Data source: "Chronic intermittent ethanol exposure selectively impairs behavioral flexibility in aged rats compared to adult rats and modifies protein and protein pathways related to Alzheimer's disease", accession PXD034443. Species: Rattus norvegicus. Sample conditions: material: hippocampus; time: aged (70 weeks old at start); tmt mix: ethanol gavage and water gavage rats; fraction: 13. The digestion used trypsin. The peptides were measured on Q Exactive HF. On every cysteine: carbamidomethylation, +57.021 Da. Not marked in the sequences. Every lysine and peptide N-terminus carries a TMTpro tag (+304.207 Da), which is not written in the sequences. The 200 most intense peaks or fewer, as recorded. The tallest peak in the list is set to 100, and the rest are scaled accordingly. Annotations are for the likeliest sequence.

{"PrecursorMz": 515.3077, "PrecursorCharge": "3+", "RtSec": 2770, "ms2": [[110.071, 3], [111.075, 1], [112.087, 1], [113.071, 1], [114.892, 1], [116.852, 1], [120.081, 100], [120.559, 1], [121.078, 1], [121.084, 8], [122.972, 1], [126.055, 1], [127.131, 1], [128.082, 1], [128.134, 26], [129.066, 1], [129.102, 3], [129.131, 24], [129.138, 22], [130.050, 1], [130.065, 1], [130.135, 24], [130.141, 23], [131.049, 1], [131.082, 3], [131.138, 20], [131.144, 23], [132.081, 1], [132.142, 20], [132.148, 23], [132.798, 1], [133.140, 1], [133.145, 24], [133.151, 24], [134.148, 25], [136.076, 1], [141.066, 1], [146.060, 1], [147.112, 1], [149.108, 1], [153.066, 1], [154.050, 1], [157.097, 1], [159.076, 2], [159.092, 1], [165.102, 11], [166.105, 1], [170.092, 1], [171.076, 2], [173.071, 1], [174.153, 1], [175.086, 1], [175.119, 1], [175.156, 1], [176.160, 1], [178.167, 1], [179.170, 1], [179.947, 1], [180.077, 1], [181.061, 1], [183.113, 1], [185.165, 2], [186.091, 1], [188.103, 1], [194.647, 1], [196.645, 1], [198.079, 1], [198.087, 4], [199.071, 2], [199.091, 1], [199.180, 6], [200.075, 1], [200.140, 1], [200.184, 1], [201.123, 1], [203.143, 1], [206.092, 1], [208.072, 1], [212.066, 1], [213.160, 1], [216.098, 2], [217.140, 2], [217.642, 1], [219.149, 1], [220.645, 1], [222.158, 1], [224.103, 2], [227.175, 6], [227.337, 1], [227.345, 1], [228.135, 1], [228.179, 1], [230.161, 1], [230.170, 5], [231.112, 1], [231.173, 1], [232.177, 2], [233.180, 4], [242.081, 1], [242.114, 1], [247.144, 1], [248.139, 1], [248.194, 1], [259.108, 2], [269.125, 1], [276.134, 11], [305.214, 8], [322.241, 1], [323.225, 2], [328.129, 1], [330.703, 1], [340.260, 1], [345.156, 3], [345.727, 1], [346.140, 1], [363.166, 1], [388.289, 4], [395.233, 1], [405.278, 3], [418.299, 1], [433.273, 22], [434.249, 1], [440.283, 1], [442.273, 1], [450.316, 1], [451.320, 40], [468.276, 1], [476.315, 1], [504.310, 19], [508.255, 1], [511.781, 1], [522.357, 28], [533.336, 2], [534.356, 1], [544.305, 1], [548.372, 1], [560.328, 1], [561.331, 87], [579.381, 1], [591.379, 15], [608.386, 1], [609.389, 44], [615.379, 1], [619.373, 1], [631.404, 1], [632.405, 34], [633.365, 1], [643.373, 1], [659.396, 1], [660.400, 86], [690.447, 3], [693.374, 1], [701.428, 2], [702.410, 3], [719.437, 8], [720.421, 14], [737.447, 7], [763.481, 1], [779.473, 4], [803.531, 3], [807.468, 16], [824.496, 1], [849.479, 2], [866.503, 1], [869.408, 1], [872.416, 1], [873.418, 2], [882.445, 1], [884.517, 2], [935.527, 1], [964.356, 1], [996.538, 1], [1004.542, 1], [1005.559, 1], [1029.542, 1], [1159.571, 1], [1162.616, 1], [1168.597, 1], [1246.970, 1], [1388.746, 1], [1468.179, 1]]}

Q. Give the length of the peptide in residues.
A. A total of 9 residues.

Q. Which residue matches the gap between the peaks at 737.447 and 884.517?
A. Here the gap is 147.070, a match for phenylalanine (F) with its residue mass of 147.068.

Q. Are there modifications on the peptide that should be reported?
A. No, none.

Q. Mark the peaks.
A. y_1 (451.32); y_2 (522.36); y_3 (609.39); y_4 (737.45); y_5 (884.52); b_1 (433.27); b_2 (504.31); b_3 (561.33); b_4 (660.40); b_5 (807.47); b_6 (935.53); y_3-18 (591.38); y_4-18 (719.44); y_4-17 (720.42); y_5-18 (866.50); y_5-17^2 (434.25); b_3-17 (544.31); b_4-17 (643.37); b_7-18 (1004.54); a_1 (405.28); a_2 (476.32); a_3 (533.34); a_4 (632.41); a_5 (779.47); int. AG (129.07); int. GV-28 (129.10); int. SA-28 (131.08); int. SA-18 (141.07); int. GV (157.10); int. SA (159.08); int. QS-28 (188.10); int. QS-18 (198.09); int. QS (216.10); int. VF-28 (219.15); int. AGV (228.14); int. VF (247.14); int. FQ-28 (248.14); int. FQ (276.13); int. FQS-18 (345.16); int. FQS (363.17); immonium F (120.08); tag ion (305.21); tag reporter (127.13); tag reporter (128.13); tag reporter (129.13); tag reporter (129.14); tag reporter (130.14); tag reporter (130.14); tag reporter (131.14); tag reporter (131.14); tag reporter (132.14); tag reporter (132.15); tag reporter (133.14); tag reporter (133.15); tag reporter (133.15); tag reporter (134.15); immonium F 13C (121.08); int. QS-18 13C (199.09)

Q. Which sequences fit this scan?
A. QAGVFQSAK (prob. 99%)

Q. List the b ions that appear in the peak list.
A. b1, b2, b3, b4, b5 and b6.

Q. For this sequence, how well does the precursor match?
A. Calculation gives m/z 515.3078, hence an error of -0.2 ppm.

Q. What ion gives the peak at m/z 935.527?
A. The ion observed at m/z 935.527 is b_6. It represents the first 6 residues (QAGVFQ), charge 1+.

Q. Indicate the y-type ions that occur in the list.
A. y1, y2, y3, y4 and y5.